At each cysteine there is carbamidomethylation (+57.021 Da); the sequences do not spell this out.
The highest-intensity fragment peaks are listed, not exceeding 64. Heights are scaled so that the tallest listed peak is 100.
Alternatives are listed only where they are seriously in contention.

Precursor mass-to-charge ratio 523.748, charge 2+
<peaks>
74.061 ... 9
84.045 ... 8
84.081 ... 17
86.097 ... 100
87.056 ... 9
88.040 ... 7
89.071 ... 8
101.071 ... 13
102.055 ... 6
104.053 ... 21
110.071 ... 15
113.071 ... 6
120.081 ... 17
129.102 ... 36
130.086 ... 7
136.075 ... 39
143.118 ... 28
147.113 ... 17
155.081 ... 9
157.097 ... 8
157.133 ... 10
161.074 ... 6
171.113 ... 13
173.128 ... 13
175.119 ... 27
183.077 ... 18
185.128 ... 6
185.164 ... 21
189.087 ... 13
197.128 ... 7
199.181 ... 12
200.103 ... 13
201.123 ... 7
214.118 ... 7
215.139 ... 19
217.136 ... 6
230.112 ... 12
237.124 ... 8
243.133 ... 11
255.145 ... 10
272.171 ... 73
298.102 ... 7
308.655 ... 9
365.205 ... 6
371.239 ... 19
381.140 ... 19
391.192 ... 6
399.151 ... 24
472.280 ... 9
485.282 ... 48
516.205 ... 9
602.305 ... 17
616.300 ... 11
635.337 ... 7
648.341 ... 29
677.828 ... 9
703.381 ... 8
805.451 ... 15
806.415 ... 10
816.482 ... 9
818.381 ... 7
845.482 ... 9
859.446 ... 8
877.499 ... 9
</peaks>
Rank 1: [Gln->pyro-Glu]-QADTYNVPR (confident, 99%)
Molecular formula: C45H67N13O16 | Cleavages seen: 7 of 8 | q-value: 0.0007 | Neutral mass: 1045.481 Da | Residues whose order the peaks leave open: Q1-A2
Labelled peaks: {"immonium T": 74.061, "a1": 84.045, "immonium N": 87.056, "immonium D": 88.040, "immonium Q": 101.071, "immonium Y": 136.075, "a2": 155.081, "y1": 175.119, "b2": 183.077, "y2-NH3": 255.145, "y2": 272.171, "b3": 298.102, "y3": 371.239, "b4-H2O": 381.140, "b4": 399.151, "y4": 485.282, "y5": 648.341}

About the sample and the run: Proteins were cut into peptides with trypsin.